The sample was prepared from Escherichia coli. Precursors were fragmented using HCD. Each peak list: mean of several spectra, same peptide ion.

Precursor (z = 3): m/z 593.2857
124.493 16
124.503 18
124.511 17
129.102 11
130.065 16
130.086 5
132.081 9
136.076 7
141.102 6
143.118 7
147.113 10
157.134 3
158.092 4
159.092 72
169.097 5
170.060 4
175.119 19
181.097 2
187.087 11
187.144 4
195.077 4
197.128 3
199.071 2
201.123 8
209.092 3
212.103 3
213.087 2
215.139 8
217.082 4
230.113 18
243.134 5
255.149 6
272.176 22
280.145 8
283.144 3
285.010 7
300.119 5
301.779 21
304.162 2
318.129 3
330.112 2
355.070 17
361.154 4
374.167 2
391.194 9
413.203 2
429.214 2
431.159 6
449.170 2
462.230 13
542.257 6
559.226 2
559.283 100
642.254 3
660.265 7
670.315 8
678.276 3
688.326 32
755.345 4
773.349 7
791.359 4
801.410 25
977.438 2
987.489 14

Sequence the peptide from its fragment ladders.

The precursor at m/z 593.2857 with charge 3+ has a neutral mass of 1776.835 Da.

For the y series, read from the C-terminus and start from water plus a proton (19.018):
y1 175.119: +156.101 = R
y2 304.162: +129.043 = E
y3 391.194: +87.032 = S
y4 462.230: +71.036 = A
y5 559.283: +97.053 = P
y6 688.326: +129.043 = E
y7 801.410: +113.084 = L/I
y8 987.489: +186.079 = W
Step from the last y ion to MH+: 790.35 = a gap (residues unknown)

With a proton (1.007) as the starting point, the b ladder from the N-terminus reads:
b2 230.113: +229.106 = a gap that may be Q + T (this step gives no order)
b3 361.154: +131.041 = M
b 678.276: +317.122 = a gap that may be M + W (this step gives no order)
b 791.359: +113.083 = L/I
b 977.438: +186.079 = W

Reading, N- to C-terminus: [229.106 Da]M[317.122 Da]LWLEPASER (unresolved stretches are given as masses). L stands for leucine or isoleucine, which have the same mass.

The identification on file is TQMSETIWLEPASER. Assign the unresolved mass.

TQ accounts for the 229.106 gap (calc. 229.106).
SET accounts for the 317.122 gap (calc. 317.122).
Whole peptide: calculated 1776.835 Da, measured 1776.835.

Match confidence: 99%
Peaks accounted for:
175.119: y1
304.162: y2
391.194: y3
462.230: y4
559.283: y5
280.145: y5(2+)
688.326: y6
801.410: y7
987.489: y8
230.113: b2
361.154: b3
678.276: b6
791.359: b7
977.438: b8
158.092: y1-NH3
374.167: y3-NH3
542.257: y5-NH3
670.315: y6-H2O
212.103: b2-H2O
213.087: b2-NH3
431.159: b4-NH3
660.265: b6-H2O
773.349: b7-H2O
141.102: int. PA-CO
169.097: int. PA
187.144: int. TI-CO
197.128: int. TI-H2O
199.071: int. SE-H2O
215.139: int. TI
217.082: int. SE
243.134: int. LE
300.119: int. SET-H2O
318.129: int. SET
429.214: int. WLE
449.170: int. MSET
159.092: immonium W